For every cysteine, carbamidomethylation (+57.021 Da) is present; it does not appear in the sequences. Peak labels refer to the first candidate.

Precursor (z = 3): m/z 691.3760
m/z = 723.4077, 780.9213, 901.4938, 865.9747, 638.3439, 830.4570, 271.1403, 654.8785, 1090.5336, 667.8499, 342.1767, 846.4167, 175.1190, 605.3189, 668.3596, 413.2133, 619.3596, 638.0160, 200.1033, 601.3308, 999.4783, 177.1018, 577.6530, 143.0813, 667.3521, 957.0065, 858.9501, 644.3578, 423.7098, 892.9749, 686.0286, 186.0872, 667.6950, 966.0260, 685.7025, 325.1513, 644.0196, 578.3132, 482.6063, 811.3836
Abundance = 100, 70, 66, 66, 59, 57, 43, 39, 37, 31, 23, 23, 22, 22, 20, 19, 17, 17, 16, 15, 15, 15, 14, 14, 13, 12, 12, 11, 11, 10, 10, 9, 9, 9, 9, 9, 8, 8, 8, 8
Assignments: b2 = 143.08; y1 = 175.12; AN internal = 186.09; AQ internal = 200.10; b3 = 271.14; b4-NH3 = 325.15; b4 = 342.18; b5 = 413.21; y19+++ = 601.33; y13++ = 619.36; y20+++ = 644.02; y20+++ isotope = 644.36; y14++ = 654.88; y21+++ = 667.70; prec-NH3+++ = 685.70; y15++ = 723.41; y16++ = 780.92; y17++ = 830.46; y18++ = 865.97; y19++ = 901.49; y20-NH3++ = 957.01
Proposed peptide: AAQAAVDHANAALGGVGGRPLR (90%)
Modified residues: none
Theoretical neutral mass: 2071.1035 Da
Bond coverage: 10 of 21
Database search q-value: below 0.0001
Protein: High-affinity branched chain amino acid ABC transporter, amino acid-binding protein (FRAAL0792, Q0RSK1)
Residues: 22-43
Neutral mass: 2071.106 Da
Residues the ladder does not order: N10-L21

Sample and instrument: organism=Frankia alni ACN14a. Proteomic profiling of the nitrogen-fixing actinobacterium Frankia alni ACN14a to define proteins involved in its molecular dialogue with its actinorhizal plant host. Conditions of this sample: strain: ACN14a. Protease: trypsin. Spectra were acquired on Q Exactive.